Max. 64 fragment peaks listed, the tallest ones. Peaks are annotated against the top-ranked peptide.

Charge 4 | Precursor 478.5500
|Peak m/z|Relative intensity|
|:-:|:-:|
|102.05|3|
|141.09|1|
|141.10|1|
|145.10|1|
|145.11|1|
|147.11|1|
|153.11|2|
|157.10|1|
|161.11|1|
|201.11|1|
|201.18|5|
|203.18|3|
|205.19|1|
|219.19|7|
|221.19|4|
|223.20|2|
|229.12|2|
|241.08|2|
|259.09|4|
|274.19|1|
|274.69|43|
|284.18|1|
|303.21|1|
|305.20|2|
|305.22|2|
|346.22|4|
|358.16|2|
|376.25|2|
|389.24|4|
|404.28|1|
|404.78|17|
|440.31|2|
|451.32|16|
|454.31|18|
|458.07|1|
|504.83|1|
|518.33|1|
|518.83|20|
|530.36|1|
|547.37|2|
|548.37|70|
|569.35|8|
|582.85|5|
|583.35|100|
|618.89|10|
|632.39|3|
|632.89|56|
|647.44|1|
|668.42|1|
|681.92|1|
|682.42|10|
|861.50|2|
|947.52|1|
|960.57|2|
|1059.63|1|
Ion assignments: b5^2 583.35; y2 548.37; b6^2 632.89; y2^2 274.69; b4^2 518.83; b3^2 454.31; b2^2 404.78; y1 451.32; b7^2 682.42; EE internal 259.09; E immonium 102.05; VEE internal 358.16; VE internal 229.12; EE-18 internal 241.08; b1 376.25; tag ion 305.22; y3 647.44; y2-18 530.36
Likeliest peptide: [+304.2054]-AK[+304.2054]VEEVVPK[+304.2054]
Conf.: 99%
Monoisotopic mass: 1910.1969 Da
Precursor mass error: -13.6 ppm
Neutral mass: 1910.171 Da

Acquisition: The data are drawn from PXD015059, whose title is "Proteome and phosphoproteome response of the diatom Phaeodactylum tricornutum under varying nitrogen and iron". Sample: Phaeodactylum tricornutum. Sample conditions: material: cells; fraction: fraction 2. Which instrument? LTQ Orbitrap Velos.